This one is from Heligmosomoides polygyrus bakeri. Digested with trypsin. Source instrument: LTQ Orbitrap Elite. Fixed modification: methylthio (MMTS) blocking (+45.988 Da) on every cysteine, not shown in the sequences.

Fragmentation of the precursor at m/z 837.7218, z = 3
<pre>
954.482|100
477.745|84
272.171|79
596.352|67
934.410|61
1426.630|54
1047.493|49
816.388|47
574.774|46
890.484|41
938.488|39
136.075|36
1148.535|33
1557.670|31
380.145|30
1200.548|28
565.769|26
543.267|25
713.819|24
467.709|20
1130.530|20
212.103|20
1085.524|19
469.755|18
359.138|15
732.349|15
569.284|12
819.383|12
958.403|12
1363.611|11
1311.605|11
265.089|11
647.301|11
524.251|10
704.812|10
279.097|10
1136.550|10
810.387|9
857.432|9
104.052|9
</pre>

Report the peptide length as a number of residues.
Residue count: 21.

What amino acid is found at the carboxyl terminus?
That is arginine (R).

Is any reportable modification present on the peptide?
Yes, as follows: oxidation on M16.

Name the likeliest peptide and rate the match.
RPSPMYSDITYDMPNM[+15.9949]PNIPR
Chance of being right: 99%
Could also be: none found

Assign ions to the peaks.
272.171 [y_2+], 596.352 [y_5+], 857.432 [y_7+], 954.482 [y_8+], 477.745 [y_8++], 1085.524 [y_9+], 543.267 [y_9++], 1200.548 [y_10+], 1363.611 [y_11+], 569.284 [b_5+], 732.349 [b_6+], 819.383 [b_7+], 934.410 [b_8+], 467.709 [b_8++], 1047.493 [b_9+], 524.251 [b_9++], 1148.535 [b_10+], 574.774 [b_10++], 1311.605 [b_11+], 1426.630 [b_12+], 713.819 [b_12++], 1557.670 [b_13+], 958.403 [b_16++], 890.484 [y_8-CH4SO+], 1136.550 [y_10-CH4SO+], 1130.530 [b_10-H2O+], 565.769 [b_10-H2O++], 647.301 [b_11-H2O++], 704.812 [b_12-H2O++], 816.388 [precursor-CH4SO+++], 212.103 [internal PN], 279.097 [internal YD], 359.138 [internal PNM[+15.9949]], 380.145 [internal TYD], 104.052 [imm(M)], 136.075 [imm(Y)]

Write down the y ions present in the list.
y2, y5, y7, y8, y9, y10 and y11.